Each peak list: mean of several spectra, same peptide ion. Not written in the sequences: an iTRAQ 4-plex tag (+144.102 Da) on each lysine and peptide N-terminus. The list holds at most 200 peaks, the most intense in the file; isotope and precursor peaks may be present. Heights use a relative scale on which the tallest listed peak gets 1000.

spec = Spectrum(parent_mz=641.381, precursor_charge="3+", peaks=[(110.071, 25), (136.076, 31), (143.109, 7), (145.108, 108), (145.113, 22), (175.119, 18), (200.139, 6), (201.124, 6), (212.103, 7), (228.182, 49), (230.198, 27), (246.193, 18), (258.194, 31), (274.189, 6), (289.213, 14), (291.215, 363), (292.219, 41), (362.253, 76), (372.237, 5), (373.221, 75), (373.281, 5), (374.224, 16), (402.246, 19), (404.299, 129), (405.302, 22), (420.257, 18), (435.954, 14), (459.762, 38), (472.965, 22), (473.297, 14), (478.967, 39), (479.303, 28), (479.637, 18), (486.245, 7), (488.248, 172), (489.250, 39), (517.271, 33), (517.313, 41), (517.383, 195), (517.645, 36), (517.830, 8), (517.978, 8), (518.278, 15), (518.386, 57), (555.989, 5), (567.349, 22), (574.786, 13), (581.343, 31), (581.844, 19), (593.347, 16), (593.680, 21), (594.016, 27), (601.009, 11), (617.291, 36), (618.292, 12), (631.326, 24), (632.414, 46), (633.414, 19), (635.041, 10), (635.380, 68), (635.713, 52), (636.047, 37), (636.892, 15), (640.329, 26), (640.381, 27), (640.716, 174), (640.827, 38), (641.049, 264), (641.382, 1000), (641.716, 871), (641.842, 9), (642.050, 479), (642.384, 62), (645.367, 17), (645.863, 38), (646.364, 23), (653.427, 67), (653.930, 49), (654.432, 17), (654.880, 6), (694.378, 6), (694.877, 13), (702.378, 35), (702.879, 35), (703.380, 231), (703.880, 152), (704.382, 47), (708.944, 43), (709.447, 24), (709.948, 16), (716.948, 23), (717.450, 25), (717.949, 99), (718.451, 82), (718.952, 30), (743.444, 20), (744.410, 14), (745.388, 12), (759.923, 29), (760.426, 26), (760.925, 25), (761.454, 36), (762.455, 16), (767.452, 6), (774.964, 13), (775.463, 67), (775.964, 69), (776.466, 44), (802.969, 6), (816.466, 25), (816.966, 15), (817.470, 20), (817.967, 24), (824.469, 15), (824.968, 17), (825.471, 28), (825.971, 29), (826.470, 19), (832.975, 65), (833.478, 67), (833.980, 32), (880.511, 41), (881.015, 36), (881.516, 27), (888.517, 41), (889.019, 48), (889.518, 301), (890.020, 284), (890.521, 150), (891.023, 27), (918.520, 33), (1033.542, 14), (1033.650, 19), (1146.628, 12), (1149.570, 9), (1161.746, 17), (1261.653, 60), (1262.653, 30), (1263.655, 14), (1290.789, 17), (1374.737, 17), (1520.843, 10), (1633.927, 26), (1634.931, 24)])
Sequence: LDDEKKEDLLK
Reliability: 99%
Other contenders: -
PTMs: only the fixed ones
Calculated monoisotopic mass: 1921.1219 Da
Explained intensity: 69%
Bond coverage: 10 of 10
Labelled peaks: 145.108 [whole tag]; 230.198 [a1]; 258.194 [b1]; 274.189 [y1-NH3]; 291.215 [y1]; 292.219 [y1 isotope]; 373.221 [b2]; 374.224 [b2 isotope]; 402.246 [internal EK]; 404.299 [y2]; 405.302 [y2 isotope]; 478.967 [y8+++]; 479.303 [y8+++ isotope]; 479.637 [y8+++ 2nd isotope]; 488.248 [b3]; 489.250 [b3 isotope]; 517.271 [internal DEK]; 517.313 [y9+++]; 517.383 [y3]; 517.645 [y9+++ isotope]; 517.978 [y9+++ 2nd isotope]; 581.343 [b6++]; 581.844 [b6++ isotope]; 617.291 [b4]; 618.292 [b4 isotope]; 632.414 [y4]; 633.414 [y4 isotope]; 635.380 [prec-H2O+++]; 635.713 [prec-H2O+++ isotope]; 636.047 [prec-H2O+++ 2nd isotope]; 641.382 [prec+++]; 641.716 [prec+++ isotope]; 642.050 [prec+++ 2nd isotope]; 642.384 [prec+++ 3rd isotope]; 645.863 [b7++]; 646.364 [b7++ isotope]; 653.427 [y7++]; 653.930 [y7++ isotope]; 654.432 [y7++ 2nd isotope]; 694.378 [b8-H2O++]; 703.380 [b8++]; 703.880 [b8++ isotope]; 704.382 [b8++ 2nd isotope]; 708.944 [y8-H2O++]; 709.447 [y8-H2O++ isotope]; 709.948 [y8-H2O++ 2nd isotope]; 717.949 [y8++]; 718.451 [y8++ isotope]; 718.952 [y8++ 2nd isotope]; 743.444 [y5-H2O]; 759.923 [b9++]; 760.426 [b9++ isotope]; 760.925 [b9++ 2nd isotope]; 761.454 [y5]; 762.455 [y5 isotope]; 775.463 [y9++]; 775.964 [y9++ isotope]; 776.466 [y9++ 2nd isotope]; 816.466 [b10++]; 816.966 [b10++ isotope]; 817.470 [b10++ 2nd isotope]; 817.967 [b10++ 3rd isotope]; 824.469 [y10-NH3++]; 824.968 [y10-NH3++ isotope]; 825.471 [y10-NH3++ 2nd isotope]; 825.971 [y10-NH3++ 3rd isotope]; 832.975 [y10++]; 833.478 [y10++ isotope]; 833.980 [y10++ 2nd isotope]; 1033.650 [y6]

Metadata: In terms of species, the sample is from Plasmodium falciparum. Fragmentation method: HCD.